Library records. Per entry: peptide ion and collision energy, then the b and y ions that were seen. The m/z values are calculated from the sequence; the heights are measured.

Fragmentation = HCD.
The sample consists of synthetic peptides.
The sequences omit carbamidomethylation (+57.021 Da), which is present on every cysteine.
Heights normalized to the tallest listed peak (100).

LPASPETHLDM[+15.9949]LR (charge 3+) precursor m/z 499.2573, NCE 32
<peaks>
(175.119 m/z, 5) (y1)
(211.144 m/z, 10) (b2)
(282.181 m/z, 2) (b3)
(288.203 m/z, 2) (y2)
(332.178 m/z, 1) (y5^2+)
(369.213 m/z, 3) (b4)
(400.708 m/z, 12) (y6^2+)
(417.211 m/z, 3) (b8^2+)
(435.238 m/z, 9) (y3)
(451.232 m/z, 27) (y7^2+)
(515.753 m/z, 6) (y8^2+)
(550.265 m/z, 20) (y4)
(564.279 m/z, 100) (y9^2+)
(595.309 m/z, 2) (b6)
(607.795 m/z, 76) (y10^2+)
(643.314 m/z, 49) (y11^2+)
(663.349 m/z, 28) (y5)
(691.840 m/z, 21) (y12^2+)
(800.408 m/z, 16) (y6)
(833.415 m/z, 1) (b8)
(901.456 m/z, 12) (y7)
(1030.499 m/z, 5) (y8)
(1127.551 m/z, 7) (y9)
(1214.583 m/z, 2) (y10)
</peaks>

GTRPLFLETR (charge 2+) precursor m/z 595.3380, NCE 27
<peaks>
(159.076 m/z, 2) (b2)
(175.119 m/z, 12) (y1)
(276.167 m/z, 100) (y2)
(315.178 m/z, 27) (b3)
(438.253 m/z, 4) (y7^2+)
(457.758 m/z, 1) (b8^2+)
(508.282 m/z, 4) (b9^2+)
(516.303 m/z, 2) (y8^2+)
(518.293 m/z, 2) (y4)
(665.362 m/z, 4) (y5)
(672.383 m/z, 3) (b6)
(785.467 m/z, 7) (b7)
(875.499 m/z, 41) (y7)
(914.509 m/z, 80) (b8)
(1015.557 m/z, 8) (b9)
</peaks>

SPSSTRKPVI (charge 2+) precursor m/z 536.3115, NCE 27
<peaks>
(185.092 m/z, 33) (b2)
(328.223 m/z, 17) (y3)
(444.269 m/z, 33) (y8^2+)
(470.764 m/z, 100) (b9^2+)
(492.795 m/z, 83) (y9^2+)
(744.400 m/z, 50) (b7)
(800.499 m/z, 33) (y7)
(887.531 m/z, 67) (y8)
</peaks>

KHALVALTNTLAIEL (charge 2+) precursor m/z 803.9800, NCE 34
<peaks>
(132.102 m/z, 23) (y1)
(261.145 m/z, 19) (y2)
(266.161 m/z, 18) (b2)
(337.198 m/z, 11) (b3)
(367.240 m/z, 7) (b7^2+)
(374.229 m/z, 9) (y3)
(450.282 m/z, 14) (b4)
(474.785 m/z, 23) (b9^2+)
(525.309 m/z, 100) (b10^2+)
(549.351 m/z, 39) (b5)
(581.851 m/z, 39) (b11^2+)
(617.369 m/z, 63) (b12^2+)
(620.388 m/z, 37) (b6)
(673.911 m/z, 5) (b13^2+)
(733.472 m/z, 46) (b7)
(834.520 m/z, 25) (b8)
(948.562 m/z, 23) (b9)
(1049.610 m/z, 49) (b10)
(1162.694 m/z, 23) (b11)
(1233.731 m/z, 72) (b12)
(1346.815 m/z, 11) (b13)
</peaks>

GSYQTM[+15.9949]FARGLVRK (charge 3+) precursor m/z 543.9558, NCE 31
<peaks>
(145.061 m/z, 8) (b2)
(147.113 m/z, 9) (y1)
(308.124 m/z, 2) (b3)
(364.748 m/z, 2) (y6^2+)
(400.267 m/z, 5) (y7^2+)
(436.183 m/z, 1) (b4)
(473.801 m/z, 8) (y8^2+)
(547.319 m/z, 15) (y9^2+)
(572.388 m/z, 2) (y5)
(597.842 m/z, 100) (y10^2+)
(661.872 m/z, 81) (y11^2+)
(742.377 m/z, 1) (b13^2+)
(743.403 m/z, 30) (y12^2+)
</peaks>

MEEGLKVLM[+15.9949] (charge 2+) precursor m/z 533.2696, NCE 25
<peaks>
(166.053 m/z, 85) (y1)
(261.090 m/z, 84) (b2)
(279.137 m/z, 17) (y2)
(378.206 m/z, 5) (y3)
(390.133 m/z, 15) (b3)
(467.749 m/z, 9) (y8^2+)
(506.301 m/z, 15) (y4)
(560.238 m/z, 9) (b5)
(619.385 m/z, 8) (y5)
(676.406 m/z, 42) (y6)
(805.449 m/z, 100) (y7)
(900.486 m/z, 23) (b8)
(934.491 m/z, 38) (y8)
</peaks>

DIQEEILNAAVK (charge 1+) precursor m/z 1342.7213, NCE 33
<peaks>
(147.113 m/z, 3) (y1)
(229.118 m/z, 8) (b2)
(246.181 m/z, 6) (y2)
(317.218 m/z, 8) (y3)
(357.177 m/z, 26) (b3)
(388.255 m/z, 19) (y4)
(486.219 m/z, 36) (b4)
(502.298 m/z, 34) (y5)
(615.262 m/z, 100) (b5)
(615.382 m/z, 38) (y6)
(728.346 m/z, 65) (b6)
(728.466 m/z, 11) (y7)
(841.430 m/z, 27) (b7)
(857.509 m/z, 7) (y8)
(955.473 m/z, 7) (b8)
(986.552 m/z, 5) (y9)
(1026.510 m/z, 39) (b9)
(1097.547 m/z, 6) (b10)
(1114.610 m/z, 3) (y10)
(1227.694 m/z, 3) (y11)
</peaks>

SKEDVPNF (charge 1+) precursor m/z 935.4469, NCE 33
<peaks>
(216.134 m/z, 33) (b2)
(280.129 m/z, 28) (y2)
(345.177 m/z, 26) (b3)
(377.182 m/z, 100) (y3)
(460.204 m/z, 65) (b4)
(476.250 m/z, 10) (y4)
(559.272 m/z, 96) (b5)
</peaks>

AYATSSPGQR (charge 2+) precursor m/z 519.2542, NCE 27
<peaks>
(175.119 m/z, 2) (y1)
(235.108 m/z, 72) (b2)
(306.145 m/z, 25) (b3)
(360.199 m/z, 1) (y3)
(366.685 m/z, 3) (y7^2+)
(402.204 m/z, 4) (y8^2+)
(407.193 m/z, 9) (b4)
(457.252 m/z, 33) (y4)
(483.736 m/z, 4) (y9^2+)
(494.225 m/z, 1) (b5)
(544.284 m/z, 27) (y5)
(581.257 m/z, 1) (b6)
(631.316 m/z, 53) (y6)
(732.363 m/z, 68) (y7)
(803.401 m/z, 100) (y8)
</peaks>

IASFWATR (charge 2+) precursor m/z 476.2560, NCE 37
<peaks>
(175.119 m/z, 26) (y1)
(185.128 m/z, 42) (b2)
(272.160 m/z, 7) (b3)
(276.167 m/z, 8) (y2)
(347.204 m/z, 29) (y3)
(533.283 m/z, 60) (y4)
(680.352 m/z, 23) (y5)
(767.383 m/z, 100) (y6)
(838.421 m/z, 63) (y7)
</peaks>

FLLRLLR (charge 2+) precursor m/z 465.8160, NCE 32
<peaks>
(175.119 m/z, 100) (y1)
(261.160 m/z, 39) (b2)
(279.198 m/z, 6) (y4^2+)
(288.203 m/z, 7) (y2)
(335.740 m/z, 9) (y5^2+)
(374.244 m/z, 6) (b3)
(392.282 m/z, 14) (y6^2+)
(401.287 m/z, 23) (y3)
(530.345 m/z, 17) (b4)
(557.388 m/z, 3) (y4)
(643.429 m/z, 16) (b5)
(670.472 m/z, 7) (y5)
(756.513 m/z, 49) (b6)
</peaks>

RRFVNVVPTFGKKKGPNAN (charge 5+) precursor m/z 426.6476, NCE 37
<peaks>
(133.061 m/z, 8) (y1)
(157.108 m/z, 2) (b2^2+)
(230.643 m/z, 3) (b3^2+)
(280.177 m/z, 4) (b4^2+)
(337.198 m/z, 100) (b5^2+)
(386.732 m/z, 50) (b6^2+)
(420.235 m/z, 1) (y12^3+)
(436.267 m/z, 18) (b7^2+)
(457.264 m/z, 2) (y9^2+)
(472.215 m/z, 2) (y5)
(484.793 m/z, 2) (b8^2+)
(530.799 m/z, 4) (y10^2+)
(535.317 m/z, 3) (b9^2+)
(559.346 m/z, 1) (b4)
(581.322 m/z, 3) (y11^2+)
(600.310 m/z, 4) (y6)
(629.849 m/z, 6) (y12^2+)
(673.389 m/z, 9) (b5)
(728.405 m/z, 3) (y7)
(772.458 m/z, 2) (b6)
(856.500 m/z, 1) (y8)
(871.526 m/z, 1) (b7)
(913.521 m/z, 2) (y9)
(1060.590 m/z, 1) (y10)
</peaks>

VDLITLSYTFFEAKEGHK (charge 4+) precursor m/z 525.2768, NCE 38
<peaks>
(147.113 m/z, 57) (y1)
(215.103 m/z, 89) (b2)
(328.187 m/z, 100) (b3)
(341.193 m/z, 35) (y3)
(441.271 m/z, 15) (b4)
(470.236 m/z, 40) (y4)
(473.243 m/z, 44) (y8^2+)
(542.318 m/z, 15) (b5)
(546.777 m/z, 35) (y9^2+)
(597.301 m/z, 45) (y10^2+)
(598.331 m/z, 35) (y5)
(669.368 m/z, 61) (y6)
(798.410 m/z, 79) (y7)
(945.479 m/z, 99) (y8)
(1092.547 m/z, 27) (y9)
(1193.595 m/z, 27) (y10)
</peaks>

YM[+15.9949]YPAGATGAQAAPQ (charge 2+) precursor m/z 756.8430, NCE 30
<peaks>
(147.076 m/z, 13) (y1)
(244.129 m/z, 100) (y2)
(311.106 m/z, 7) (b2)
(315.166 m/z, 6) (y3)
(474.169 m/z, 3) (b3)
(642.259 m/z, 1) (b5)
(770.318 m/z, 3) (b7)
(871.365 m/z, 2) (b8)
(928.387 m/z, 1) (b9)
(999.424 m/z, 2) (b10)
(1127.483 m/z, 2) (b11)
(1198.520 m/z, 1) (b12)
(1269.557 m/z, 4) (b13)
</peaks>